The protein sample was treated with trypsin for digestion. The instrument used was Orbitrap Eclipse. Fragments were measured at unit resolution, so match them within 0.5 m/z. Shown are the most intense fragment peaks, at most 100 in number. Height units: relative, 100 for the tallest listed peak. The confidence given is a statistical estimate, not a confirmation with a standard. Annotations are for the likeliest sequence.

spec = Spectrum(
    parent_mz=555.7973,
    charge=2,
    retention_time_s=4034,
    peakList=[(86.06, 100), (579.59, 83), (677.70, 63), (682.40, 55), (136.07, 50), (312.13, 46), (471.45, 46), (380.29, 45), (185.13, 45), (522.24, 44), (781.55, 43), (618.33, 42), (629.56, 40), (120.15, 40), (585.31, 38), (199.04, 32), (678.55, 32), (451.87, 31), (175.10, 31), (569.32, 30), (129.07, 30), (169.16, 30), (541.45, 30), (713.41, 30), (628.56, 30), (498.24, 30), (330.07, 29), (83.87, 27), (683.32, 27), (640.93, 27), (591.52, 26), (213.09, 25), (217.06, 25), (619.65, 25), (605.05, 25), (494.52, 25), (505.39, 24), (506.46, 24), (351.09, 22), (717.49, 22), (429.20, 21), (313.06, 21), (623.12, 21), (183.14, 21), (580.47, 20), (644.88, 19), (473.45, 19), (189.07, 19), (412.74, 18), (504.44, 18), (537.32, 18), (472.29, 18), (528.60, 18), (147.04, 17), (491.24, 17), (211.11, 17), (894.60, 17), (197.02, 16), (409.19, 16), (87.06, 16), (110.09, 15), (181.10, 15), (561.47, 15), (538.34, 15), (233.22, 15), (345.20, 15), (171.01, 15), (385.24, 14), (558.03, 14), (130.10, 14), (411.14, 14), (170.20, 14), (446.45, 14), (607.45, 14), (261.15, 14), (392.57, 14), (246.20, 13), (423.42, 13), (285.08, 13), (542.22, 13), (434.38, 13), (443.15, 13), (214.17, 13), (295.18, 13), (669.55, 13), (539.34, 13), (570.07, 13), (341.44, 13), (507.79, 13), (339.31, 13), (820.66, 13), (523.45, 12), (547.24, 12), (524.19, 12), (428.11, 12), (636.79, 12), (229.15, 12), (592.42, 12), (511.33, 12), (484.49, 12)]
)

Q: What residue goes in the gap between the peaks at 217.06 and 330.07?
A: They sit 113.01 apart, and that matches leucine or isoleucine (L/I) (residue mass 113.08).

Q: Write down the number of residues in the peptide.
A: Residues: 10.

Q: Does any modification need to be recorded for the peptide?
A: Yes; oxidation on M9.

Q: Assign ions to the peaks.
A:
* 147.04 = y1 +K
* 351.09 = y3 +GM[Oxidation]
* 498.24 = y4 +F
* 569.32 = y5 +A
* 682.40 = y6 +L
* 781.55 = y7 +V
* 894.60 = y8 +L
* 217.06 = b2 +DT
* 330.07 = b3 +L
* 429.20 = b4 +V
* 129.07 = y1-H2O
* 199.04 = b2-H2O
* 312.13 = b3-H2O
* 189.07 = a2
* 86.06 = imm L/I
* 120.15 = imm F
* 683.32 = y6 M+1

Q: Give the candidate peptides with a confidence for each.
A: DTLVLAFGM[Oxidation]K 99%

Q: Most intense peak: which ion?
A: The ion imm L/I accounts for m/z 86.06: the immonium ion of leucine or isoleucine.

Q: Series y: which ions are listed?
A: y1, y3, y4, y5, y6, y7 and y8.